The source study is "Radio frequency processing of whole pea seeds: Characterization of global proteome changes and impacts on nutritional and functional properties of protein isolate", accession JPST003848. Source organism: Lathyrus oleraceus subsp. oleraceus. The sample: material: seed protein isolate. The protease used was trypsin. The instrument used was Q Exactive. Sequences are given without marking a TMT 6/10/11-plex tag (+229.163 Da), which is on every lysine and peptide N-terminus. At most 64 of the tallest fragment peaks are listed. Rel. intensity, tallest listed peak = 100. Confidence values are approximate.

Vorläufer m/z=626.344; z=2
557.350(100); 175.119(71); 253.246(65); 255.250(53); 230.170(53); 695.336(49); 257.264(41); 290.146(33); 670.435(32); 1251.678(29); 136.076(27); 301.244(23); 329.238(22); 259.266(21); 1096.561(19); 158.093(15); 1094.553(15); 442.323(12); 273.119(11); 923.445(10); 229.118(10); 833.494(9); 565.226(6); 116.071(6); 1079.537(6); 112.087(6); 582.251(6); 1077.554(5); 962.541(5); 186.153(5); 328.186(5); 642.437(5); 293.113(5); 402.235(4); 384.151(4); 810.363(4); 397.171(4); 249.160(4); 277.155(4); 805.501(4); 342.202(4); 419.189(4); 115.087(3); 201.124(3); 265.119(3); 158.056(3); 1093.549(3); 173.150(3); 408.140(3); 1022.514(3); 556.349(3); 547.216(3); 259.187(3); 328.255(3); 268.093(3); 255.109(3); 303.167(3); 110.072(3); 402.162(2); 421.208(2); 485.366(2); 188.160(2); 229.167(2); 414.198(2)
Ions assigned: b3 557.350, y1 175.119, whole tag 230.170, y5 695.336, y2 290.146, b4 670.435, precursor 1251.678, imm. Y 136.076, a1 301.244, b1 329.238, y1-NH3 158.093, b2 442.323, y2-NH3 273.119, y7 923.445, int(LD) 229.118, b5 833.494, y4-NH3 565.226, imm. R-NH3 112.087, y4 582.251, b6 962.541, a4 642.437, int(YE) 293.113, y6 810.363, y6-NH3^2 397.171, int(IY-CO) 249.160, int(IY) 277.155, a5 805.501, int(LDI) 342.202, y3 419.189, int(LD-CO) 201.124, int(YE-CO) 265.119, int(YED) 408.140, y3-NH3 402.162
Ranked matches: {"VLDIYEDR": "very strong"}
Modified residues: only the fixed ones | Matched intensity: 66% | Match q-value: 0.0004 | Observed mass: 1250.673 Da | Stretches of unproven order: none